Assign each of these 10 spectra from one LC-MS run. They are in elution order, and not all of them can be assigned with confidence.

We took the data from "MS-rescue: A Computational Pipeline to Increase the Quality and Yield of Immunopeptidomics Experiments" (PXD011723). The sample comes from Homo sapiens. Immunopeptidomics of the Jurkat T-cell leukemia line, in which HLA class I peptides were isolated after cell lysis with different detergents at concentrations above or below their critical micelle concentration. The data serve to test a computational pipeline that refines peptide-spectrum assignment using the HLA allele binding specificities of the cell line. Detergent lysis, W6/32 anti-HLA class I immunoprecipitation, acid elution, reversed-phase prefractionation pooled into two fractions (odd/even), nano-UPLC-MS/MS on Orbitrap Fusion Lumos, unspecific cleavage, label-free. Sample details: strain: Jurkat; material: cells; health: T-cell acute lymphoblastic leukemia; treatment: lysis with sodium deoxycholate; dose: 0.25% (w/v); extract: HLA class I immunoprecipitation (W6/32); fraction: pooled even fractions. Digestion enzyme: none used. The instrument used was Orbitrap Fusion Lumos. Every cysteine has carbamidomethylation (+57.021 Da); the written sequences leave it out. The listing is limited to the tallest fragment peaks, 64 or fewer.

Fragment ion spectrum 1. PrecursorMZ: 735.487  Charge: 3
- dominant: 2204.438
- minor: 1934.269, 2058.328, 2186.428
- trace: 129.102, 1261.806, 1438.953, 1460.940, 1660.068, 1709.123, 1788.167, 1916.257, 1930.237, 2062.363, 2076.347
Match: AAKPKAAKPKAAKAKKAAAKKK
Match confidence: 85%
Not ruled out: KAAKPKAAKPKAAKAKKAAAKK (5%)
Another sequence also explains some of the peaks.
Labelled peaks (top candidate): 129.102 y_1-H2O+, 1261.806 b_13+, 1438.953 y_14+, 1460.940 b_15+, 1660.068 b_17+, 1709.123 y_17+, 1930.237 b_20+, 1934.269 y_19+, 2058.328 b_21+, 2062.363 y_20+, 2204.438 parent+

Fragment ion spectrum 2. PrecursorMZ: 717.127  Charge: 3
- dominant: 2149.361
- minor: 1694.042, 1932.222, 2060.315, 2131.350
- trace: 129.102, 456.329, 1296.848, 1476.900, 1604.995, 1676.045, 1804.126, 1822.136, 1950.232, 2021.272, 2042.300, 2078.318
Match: KAKKPAGATPKKAKKAAGAKKA
Match confidence: 85%
Not ruled out: other (15%)
Labelled peaks: 456.329 b_4+, 1296.848 y_13+, 1694.042 y_18+, 1804.126 b_19+, 1822.136 y_19+, 1932.222 b_20+, 1950.232 y_20+, 2021.272 y_21+, 2042.300 b_21-H2O+, 2060.315 b_21+, 2149.361 parent+

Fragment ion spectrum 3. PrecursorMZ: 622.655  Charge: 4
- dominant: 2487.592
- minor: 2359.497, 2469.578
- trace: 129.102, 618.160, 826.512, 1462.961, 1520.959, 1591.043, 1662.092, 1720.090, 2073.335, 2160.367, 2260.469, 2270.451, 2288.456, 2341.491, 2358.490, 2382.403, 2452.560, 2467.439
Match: KAKSPKKAKAAKPKKAPKSPAKAK
Match confidence: 90%
Labelled peaks: 129.102 y_1-H2O+, 826.512 y_8+, 1462.961 b_14+, 1520.959 y_15+, 1591.043 b_15+, 1662.092 b_16+, 1720.090 y_17+, 2073.335 y_20+, 2160.367 y_21+, 2270.451 b_22+, 2288.456 y_22+, 2341.491 b_23+, 2359.497 y_23+, 2487.592 parent+

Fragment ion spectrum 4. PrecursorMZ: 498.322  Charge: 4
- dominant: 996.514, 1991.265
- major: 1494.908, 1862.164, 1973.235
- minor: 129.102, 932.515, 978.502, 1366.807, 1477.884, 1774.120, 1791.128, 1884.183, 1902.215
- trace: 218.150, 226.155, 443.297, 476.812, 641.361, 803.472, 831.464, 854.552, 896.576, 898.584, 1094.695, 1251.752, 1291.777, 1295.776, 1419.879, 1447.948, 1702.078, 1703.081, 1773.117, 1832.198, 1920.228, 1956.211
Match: KAGGTKPKKPVGAAKKPKKA
Match confidence: 90%
Labelled peaks: 218.150 y_2+, 443.297 y_4+, 898.584 y_9+, 1094.695 y_11+, 1291.777 b_14+, 1419.879 b_15+, 1447.948 y_14+, 1773.117 b_18+, 1774.120 b_18+ M+1, 1791.128 y_18+, 1862.164 y_19+, 1884.183 b_19-NH3+

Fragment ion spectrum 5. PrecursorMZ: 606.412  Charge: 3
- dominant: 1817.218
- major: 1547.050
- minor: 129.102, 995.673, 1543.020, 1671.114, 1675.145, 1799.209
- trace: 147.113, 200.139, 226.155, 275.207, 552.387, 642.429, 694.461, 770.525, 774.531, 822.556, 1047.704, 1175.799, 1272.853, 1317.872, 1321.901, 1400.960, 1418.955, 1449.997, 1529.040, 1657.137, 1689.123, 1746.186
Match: AAKPKVVKPKKAAPKKK
Match confidence: 99%
Labelled peaks: 129.102 y_1-H2O+, 147.113 y_1+, 275.207 y_2+, 552.387 internal PKVVK, 642.429 y_6+, 694.461 b_7+, 770.525 y_7+, 822.556 b_8+, 995.673 y_9+, 1047.704 b_10+, 1175.799 b_11+, 1317.872 b_13+, 1321.901 y_12+, 1449.997 y_13+, 1543.020 b_15+, 1547.050 y_14+, 1671.114 b_16+, 1675.145 y_15+, 1746.186 y_16+, 1817.218 parent+

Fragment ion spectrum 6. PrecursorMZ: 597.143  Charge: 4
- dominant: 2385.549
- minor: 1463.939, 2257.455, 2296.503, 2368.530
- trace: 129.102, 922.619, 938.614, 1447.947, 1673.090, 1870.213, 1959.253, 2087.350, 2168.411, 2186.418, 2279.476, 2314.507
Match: KAVKPKAAKPKTAKPKAAKPKKA
Match confidence: 90%
Labelled peaks: 922.619 b_9+, 938.614 y_9+, 1447.947 b_14+, 1463.939 y_14+, 1673.090 b_16+, 1959.253 y_19+, 2087.350 y_20+, 2168.411 b_21+, 2186.418 y_21+, 2257.455 y_22+, 2279.476 b_22-NH3+, 2296.503 b_22+, 2385.549 parent+

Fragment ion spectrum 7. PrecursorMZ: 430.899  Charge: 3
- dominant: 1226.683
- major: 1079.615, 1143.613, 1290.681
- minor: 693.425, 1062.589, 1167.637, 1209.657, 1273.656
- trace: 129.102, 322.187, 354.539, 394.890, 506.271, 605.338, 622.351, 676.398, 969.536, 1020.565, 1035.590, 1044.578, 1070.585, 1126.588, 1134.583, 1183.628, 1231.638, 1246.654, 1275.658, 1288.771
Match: RTHARVM[+15.9949]TRF
Match confidence: 90%
Labelled peaks: 322.187 y_2+, 506.271 y_4-CH4SO+, 605.338 b_5-NH3+, 622.351 b_5+, 969.536 y_8-CH4SO+, 1070.585 y_9-CH4SO+, 1134.583 y_9+, 1290.681 parent+

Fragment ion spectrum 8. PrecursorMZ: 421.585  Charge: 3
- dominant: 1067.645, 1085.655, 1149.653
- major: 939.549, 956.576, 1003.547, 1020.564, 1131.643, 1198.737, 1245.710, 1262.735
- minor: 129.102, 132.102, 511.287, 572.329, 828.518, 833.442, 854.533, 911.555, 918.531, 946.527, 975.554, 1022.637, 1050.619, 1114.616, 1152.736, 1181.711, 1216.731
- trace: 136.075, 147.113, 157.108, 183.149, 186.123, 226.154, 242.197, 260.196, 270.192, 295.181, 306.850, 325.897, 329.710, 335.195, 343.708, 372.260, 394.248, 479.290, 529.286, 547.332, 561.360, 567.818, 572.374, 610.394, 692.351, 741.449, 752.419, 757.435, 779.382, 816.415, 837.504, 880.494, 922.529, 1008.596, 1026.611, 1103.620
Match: RIYRPM[+15.9949]IGKL
Match confidence: 99%
Labelled peaks: 132.102 y_1+, 136.075 imm. Y, 242.197 a_2+, 260.196 y_2+, 270.192 b_2+, 295.181 b_4++, 335.195 b_5-NH3++, 343.708 b_5++, 572.329 b_4-NH3+, 610.394 y_6-CH4SO+, 816.415 b_6-NH3+, 833.442 b_6+, 918.531 a_7+, 939.549 b_8-CH4SO+, 946.527 b_7+, 975.554 a_8+, 1003.547 b_8+, 1067.645 b_9-CH4SO+, 1114.616 b_9-NH3+, 1131.643 b_9+, 1262.735 parent+

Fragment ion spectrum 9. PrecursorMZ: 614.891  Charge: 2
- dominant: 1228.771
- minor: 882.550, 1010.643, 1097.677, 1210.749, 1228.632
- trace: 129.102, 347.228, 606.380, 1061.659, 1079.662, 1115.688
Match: NSRIKLGLKSL
Match confidence: 45%
Not ruled out: NSRIKLGIKSL (45%)
These differ only by I and L, which have the same mass.
Labelled peaks (top candidate): 347.228 y_3+, 606.380 parent-NH3++, 882.550 b_8+, 1010.643 b_9+, 1079.662 b_10-H2O+, 1097.677 b_10+, 1228.771 parent+

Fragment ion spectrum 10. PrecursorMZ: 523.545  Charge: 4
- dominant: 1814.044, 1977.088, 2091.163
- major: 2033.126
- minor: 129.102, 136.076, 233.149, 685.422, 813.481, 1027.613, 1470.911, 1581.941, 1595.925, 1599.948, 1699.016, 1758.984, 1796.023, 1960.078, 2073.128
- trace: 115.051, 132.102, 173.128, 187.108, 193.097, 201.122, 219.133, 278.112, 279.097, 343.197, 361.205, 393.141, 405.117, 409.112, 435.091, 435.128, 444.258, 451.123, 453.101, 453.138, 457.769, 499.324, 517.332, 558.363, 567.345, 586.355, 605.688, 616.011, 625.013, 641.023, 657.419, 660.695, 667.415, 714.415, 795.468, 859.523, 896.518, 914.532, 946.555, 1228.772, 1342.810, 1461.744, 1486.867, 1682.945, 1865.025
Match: GGYDVEKNNSRIKLGLKSL
Match confidence: 99%
Labelled peaks: 115.051 b_2+, 132.102 y_1+, 136.076 imm. Y, 201.122 y_2-H2O+, 219.133 y_2+, 278.112 b_3+, 279.097 internal YD, 393.141 b_4+, 499.324 y_5-H2O+, 517.332 y_5+, 625.013 b_17+++, 1228.772 y_11+, 1342.810 y_12+, 1461.744 b_13+, 1470.911 y_13+, 1581.941 y_14-H2O+, 1599.948 y_14+, 1699.016 y_15+, 1796.023 y_16-H2O+, 1814.044 y_16+, 1960.078 b_18+, 1977.088 y_17+, 2091.163 parent+